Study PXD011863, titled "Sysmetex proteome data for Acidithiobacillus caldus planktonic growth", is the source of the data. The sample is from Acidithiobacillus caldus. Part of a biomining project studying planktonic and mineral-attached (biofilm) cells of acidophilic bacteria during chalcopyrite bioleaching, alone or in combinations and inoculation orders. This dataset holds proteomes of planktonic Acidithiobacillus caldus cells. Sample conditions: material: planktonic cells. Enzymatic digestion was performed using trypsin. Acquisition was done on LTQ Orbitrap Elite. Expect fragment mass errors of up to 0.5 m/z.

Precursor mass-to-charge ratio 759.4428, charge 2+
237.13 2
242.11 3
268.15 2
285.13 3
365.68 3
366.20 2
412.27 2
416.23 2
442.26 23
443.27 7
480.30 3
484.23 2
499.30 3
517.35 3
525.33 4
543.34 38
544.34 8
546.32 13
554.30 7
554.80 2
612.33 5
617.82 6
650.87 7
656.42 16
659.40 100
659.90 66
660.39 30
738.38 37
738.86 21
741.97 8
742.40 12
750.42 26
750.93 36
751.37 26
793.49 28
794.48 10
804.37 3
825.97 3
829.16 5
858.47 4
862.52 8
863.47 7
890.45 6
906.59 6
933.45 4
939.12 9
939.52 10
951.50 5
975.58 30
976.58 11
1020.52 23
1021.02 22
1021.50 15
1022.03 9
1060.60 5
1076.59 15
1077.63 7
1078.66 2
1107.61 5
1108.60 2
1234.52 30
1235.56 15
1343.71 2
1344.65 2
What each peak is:
442.26	y4
543.34	y5
656.42	y6
793.49	y7
906.59	y8
1020.52	y9
1107.61	y10
554.30	y10^2+
659.40	y12^2+
612.33	b6
862.52	b8
975.58	b9
1076.59	b10
1343.71	b13
525.33	y5-H2O
480.30	b5-H2O
750.93	precursor-H2O^2+
443.27	y4 iso1
544.34	y5 iso1
794.48	y7 iso1
976.58	b9 iso1
1077.63	b10 iso1
1108.60	y10 iso1
1344.65	b13 iso1
Peptide call: ISPLSNLHITPGIR
Estimated confidence: very strong, 99%
Modifications: none; Elemental formula: C68H116N20O19; Calculated mass: 1516.8726 Da; Error: -1.0 ppm; Matched intensity: 48%; Backbone bonds with an ion: 9 of 13; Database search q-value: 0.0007; Precursor neutral mass: 1516.871 Da; Order not fixed by the main ion series: I1-S2, P3-L4, P11-I13